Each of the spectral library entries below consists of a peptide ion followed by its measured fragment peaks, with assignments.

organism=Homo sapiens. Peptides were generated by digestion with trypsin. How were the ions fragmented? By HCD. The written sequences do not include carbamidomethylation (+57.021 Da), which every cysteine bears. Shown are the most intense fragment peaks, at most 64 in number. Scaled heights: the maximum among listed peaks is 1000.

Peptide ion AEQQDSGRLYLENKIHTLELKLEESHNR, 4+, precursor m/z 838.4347
1) (110.072 158) "immonium H"
2) (129.103 606)
3) (155.082 131)
4) (173.092 529) "a2"
5) (175.119 121) "y1"
6) (201.087 430) "b2"
7) (239.114 140) "HT internal"
8) (240.098 129)
9) (288.204 117)
10) (329.147 182) "b3"
11) (426.221 138) "y3"
12) (442.716 181) "y7++"
13) (506.762 138) "y8++"
14) (513.254 457) "y4"
15) (563.306 196) "y9++"
16) (642.297 515) "y5"
17) (734.892 187) "y12++"
18) (771.338 811) "y6"
19) (780.164 114)
20) (780.404 169) "b20+++"
21) (784.164 244)
22) (784.413 394)
23) (784.658 337)
24) (788.421 142)
25) (788.660 265)
26) (788.912 211)
27) (794.421 147) "y13-H2O++"
28) (794.913 169) "y13-NH3++"
29) (803.422 599) "y13++"
30) (803.924 662) "y13++ 13C"
31) (816.914 142) "b14++"
32) (820.931 114)
33) (821.203 154)
34) (823.439 116)
35) (829.930 138)
36) (830.178 130)
37) (834.182 467) "prec-NH3++++"
38) (834.429 585) "prec-NH3++++ 13C"
39) (859.962 306) "y14++"
40) (860.464 373) "y14++ 13C"
41) (864.941 127) "b15-NH3++"
42) (873.450 188) "b15++"
43) (884.423 1000) "y7"
44) (927.176 150) "y23+++"
45) (960.968 216)
46) (961.458 181)
47) (965.517 264) "y24+++"
48) (981.040 151) "y16++"
49) (985.470 124) "b9"
50) (1002.526 126)
51) (1008.204 281) "y25+++"
52) (1012.516 290) "y8"
53) (1045.217 226)
54) (1045.869 171)
55) (1046.245 126)
56) (1050.887 298) "y26+++"
57) (1113.564 169) "b19++"
58) (1125.598 176) "y9"
59) (1148.537 120) "b10"
60) (1170.107 197) "b20++"
61) (1254.649 126) "y10"
62) (1367.728 113) "y11"
63) (1390.656 152) "b12"
64) (1469.758 115)
Match probability: 99%

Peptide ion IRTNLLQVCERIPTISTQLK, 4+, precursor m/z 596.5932
1) (101.071 278) "immonium Q"
2) (102.055 72) "immonium E"
3) (110.072 113)
4) (120.081 486)
5) (129.102 340) "y1-H2O"
6) (130.086 178) "y1-NH3"
7) (136.076 150)
8) (147.113 216) "y1"
9) (159.092 84)
10) (171.076 54)
11) (173.128 177)
12) (175.119 172)
13) (183.113 109)
14) (187.144 67)
15) (200.139 93)
16) (201.124 109)
17) (230.113 141)
18) (241.081 76)
19) (242.150 64)
20) (253.166 74) "b2-NH3"
21) (260.196 165) "y2"
22) (276.134 61)
23) (285.690 145)
24) (342.177 97)
25) (359.203 192)
26) (370.124 52)
27) (370.244 56) "y3-H2O"
28) (371.228 98) "y3-NH3"
29) (441.161 58)
30) (457.287 52) "a4"
31) (469.168 156)
32) (485.282 508) "b4"
33) (489.308 68) "y4"
34) (503.293 73)
35) (506.272 271)
36) (558.275 91)
37) (568.235 210)
38) (570.372 691) "a5"
39) (574.332 65)
40) (576.336 163) "y5"
41) (598.367 1000) "b5"
42) (616.316 56)
43) (617.305 60)
44) (634.329 206)
45) (656.281 67)
46) (671.357 86)
47) (681.318 289)
48) (683.454 165) "a6"
49) (688.377 122)
50) (692.378 86) "b11++"
51) (711.451 312) "b6"
52) (723.390 198) "y12++"
53) (735.376 424)
54) (769.363 61)
55) (772.925 148) "y13++"
56) (786.391 56)
57) (811.516 52) "a7"
58) (828.415 130)
59) (828.944 103)
60) (834.447 236)
61) (836.953 105) "y14++"
62) (839.509 188) "b7"
63) (887.521 79) "y8"
64) (956.450 92)
Match probability: 99%

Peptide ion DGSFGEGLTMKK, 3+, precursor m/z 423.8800
1) (120.083 1000) "immonium F"
2) (129.104 329) "y1-H2O"
3) (130.088 94) "y1-NH3"
4) (134.047 116)
5) (136.077 88)
6) (143.120 90)
7) (145.063 354) "a2"
8) (147.115 195) "y1"
9) (159.078 70) "GE-CO internal"
10) (173.058 419) "b2"
11) (175.121 60)
12) (185.167 337)
13) (187.074 97) "GE internal"
14) (191.120 291)
15) (196.074 159)
16) (201.125 100)
17) (205.100 79) "FG internal"
18) (207.116 321) "SF-CO internal"
19) (213.162 193)
20) (214.085 126)
21) (219.116 71)
22) (232.096 72) "a3"
23) (235.110 97) "SF internal"
24) (241.071 90)
25) (242.080 144) "b3-H2O"
26) (244.096 66) "GEG internal"
27) (254.154 95) "y4++"
28) (260.090 172) "b3"
29) (275.212 92) "y2"
30) (278.157 63)
31) (294.185 163)
32) (315.891 78)
33) (324.202 140)
34) (337.521 95) "y9+++"
35) (339.209 200) "y6++"
36) (343.144 67)
37) (349.190 63)
38) (361.155 73)
39) (366.530 58) "y10+++"
40) (379.536 87)
41) (387.688 79)
42) (394.724 90) "y7-H2O++"
43) (406.254 85) "y3"
44) (411.875 213)
45) (416.524 100)
46) (417.877 265) "prec-H2O+++"
47) (432.242 680) "y8++"
48) (462.273 84)
49) (463.274 90)
50) (505.777 712) "y9++"
51) (507.303 319) "y4"
52) (540.289 60) "y10-H2O++"
53) (549.294 471) "y10++"
54) (563.303 83)
55) (568.800 102) "y11-H2O++"
56) (577.805 288) "y11++"
57) (615.357 199)
58) (627.299 257)
59) (632.240 76) "b7-H2O"
60) (632.382 136)
61) (633.383 455)
62) (634.378 106)
63) (677.411 239) "y6"
64) (863.482 170) "y8"
Match probability: 99%

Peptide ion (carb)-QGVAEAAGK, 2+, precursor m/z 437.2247
1) (120.081 487)
2) (129.066 88)
3) (129.102 405) "y1-H2O"
4) (130.086 195) "y1-NH3"
5) (144.077 176) "a1"
6) (147.113 286) "y1"
7) (155.045 112)
8) (157.134 74)
9) (158.093 82)
10) (161.092 211)
11) (172.072 278) "b1"
12) (175.119 554)
13) (184.072 85)
14) (186.124 90) "y2-H2O"
15) (201.087 199)
16) (204.135 400) "y2"
17) (212.067 157) "b2-NH3"
18) (228.134 78) "GVA internal"
19) (229.093 195) "b2"
20) (234.124 143)
21) (234.145 100)
22) (249.124 1000)
23) (266.114 379)
24) (272.125 338) "AEA internal"
25) (272.172 101)
26) (275.172 414) "y3"
27) (277.119 781)
28) (279.134 125)
29) (283.140 811)
30) (306.120 204)
31) (311.135 215) "b3-NH3"
32) (346.209 506) "y4"
33) (348.155 82)
34) (371.241 72)
35) (372.243 83)
36) (406.716 139)
37) (419.204 264)
38) (457.241 92) "y5-H2O"
39) (475.251 276) "y5"
40) (503.258 74)
41) (526.226 268)
42) (546.289 949) "y6"
43) (639.310 125)
44) (645.357 103) "y7"
45) (702.378 463) "y8"
46) (726.343 82)
Match probability: 99%